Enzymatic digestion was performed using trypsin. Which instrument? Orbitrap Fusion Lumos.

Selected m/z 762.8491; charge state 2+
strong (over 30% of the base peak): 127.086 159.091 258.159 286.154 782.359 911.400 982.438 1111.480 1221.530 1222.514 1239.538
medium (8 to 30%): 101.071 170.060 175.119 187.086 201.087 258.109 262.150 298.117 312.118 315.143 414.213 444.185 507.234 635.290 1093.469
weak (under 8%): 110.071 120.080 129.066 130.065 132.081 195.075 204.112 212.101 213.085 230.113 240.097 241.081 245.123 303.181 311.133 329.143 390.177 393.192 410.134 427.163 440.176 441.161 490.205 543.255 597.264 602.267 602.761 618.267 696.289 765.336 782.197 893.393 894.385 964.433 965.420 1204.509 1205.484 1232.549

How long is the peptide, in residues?
It contains 12 residues.

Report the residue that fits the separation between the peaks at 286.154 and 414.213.
The gap amounts to 128.059; the matching residue is glutamine (Q) at residue mass 128.059.

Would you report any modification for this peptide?
No.

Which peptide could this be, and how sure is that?
VWQEAEFQNMSR
How sure: 99%

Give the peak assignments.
[(175.119, "y(1)"), (262.150, "y(2)"), (393.192, "y(3)"), (507.234, "y(4)"), (635.290, "y(5)"), (782.359, "y(6)"), (911.400, "y(7)"), (982.438, "y(8)"), (1111.480, "y(9)"), (1239.538, "y(10)"), (286.154, "b(2)"), (414.213, "b(3)"), (543.255, "b(4)"), (245.123, "y(2)-NH3"), (490.205, "y(4)-NH3"), (618.267, "y(5)-NH3"), (765.336, "y(6)-NH3"), (893.393, "y(7)-H2O"), (964.433, "y(8)-H2O"), (965.420, "y(8)-NH3"), (1093.469, "y(9)-H2O"), (1221.530, "y(10)-H2O"), (1222.514, "y(10)-NH3"), (597.264, "b(5)-NH3"), (258.159, "a(2)"), (201.087, "int. EA"), (230.113, "int. QE-CO"), (240.097, "int. QE-H2O"), (258.109, "int. QE"), (311.133, "int. QEA-H2O"), (315.143, "int. WQ"), (329.143, "int. QEA"), (390.177, "int. FQN"), (444.185, "int. WQE"), (101.071, "immonium Q"), (120.080, "immonium F"), (159.091, "immonium W")]

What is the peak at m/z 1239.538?
Peak m/z 1239.538 -> y(10): the last 10 residues (QEAEFQNMSR), charge 1+.

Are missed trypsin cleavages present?
None present.

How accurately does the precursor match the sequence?
The computed m/z is 762.8486; the error is therefore +0.6 ppm.